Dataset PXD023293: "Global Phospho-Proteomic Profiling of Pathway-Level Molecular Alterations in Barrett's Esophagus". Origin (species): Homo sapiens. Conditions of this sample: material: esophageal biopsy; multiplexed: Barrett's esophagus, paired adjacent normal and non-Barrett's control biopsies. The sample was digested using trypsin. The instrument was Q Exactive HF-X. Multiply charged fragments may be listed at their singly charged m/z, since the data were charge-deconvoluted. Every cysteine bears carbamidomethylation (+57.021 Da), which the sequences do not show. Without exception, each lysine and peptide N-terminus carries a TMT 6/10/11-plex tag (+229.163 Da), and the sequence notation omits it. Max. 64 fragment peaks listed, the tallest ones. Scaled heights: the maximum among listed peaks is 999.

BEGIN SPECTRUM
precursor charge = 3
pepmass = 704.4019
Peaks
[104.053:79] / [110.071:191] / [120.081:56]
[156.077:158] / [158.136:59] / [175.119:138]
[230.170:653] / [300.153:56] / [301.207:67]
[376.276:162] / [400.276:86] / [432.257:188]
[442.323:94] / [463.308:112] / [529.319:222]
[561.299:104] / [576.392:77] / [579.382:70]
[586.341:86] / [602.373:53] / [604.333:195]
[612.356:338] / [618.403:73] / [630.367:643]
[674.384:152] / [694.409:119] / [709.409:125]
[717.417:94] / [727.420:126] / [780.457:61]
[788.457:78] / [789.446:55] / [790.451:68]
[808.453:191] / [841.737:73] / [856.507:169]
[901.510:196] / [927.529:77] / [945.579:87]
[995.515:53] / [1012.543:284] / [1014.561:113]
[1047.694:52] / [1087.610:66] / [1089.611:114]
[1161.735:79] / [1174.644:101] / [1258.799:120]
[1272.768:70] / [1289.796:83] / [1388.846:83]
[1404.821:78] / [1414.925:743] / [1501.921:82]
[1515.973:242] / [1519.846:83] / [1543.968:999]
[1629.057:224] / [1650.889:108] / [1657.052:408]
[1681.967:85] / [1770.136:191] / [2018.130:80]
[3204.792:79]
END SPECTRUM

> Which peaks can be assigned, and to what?
175.12 y(1) | 432.26 y(4) | 561.30 y(5) | 674.38 y(6) | 901.51 y(8) | 1087.61 y(10) | 1174.64 y(11) | 604.33 y(17)+++ | 301.21 b(1) | 400.28 b(2) | 529.32 b(3) | 630.37 b(4) | 727.42 b(5) | 612.36 b(4)-H2O | 709.41 b(5)-H2O | 602.37 a(4) | 230.17 whole tag

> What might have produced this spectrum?
AVETPPLSSVNLLEGLSR
ID confidence: 99%
Other contenders: none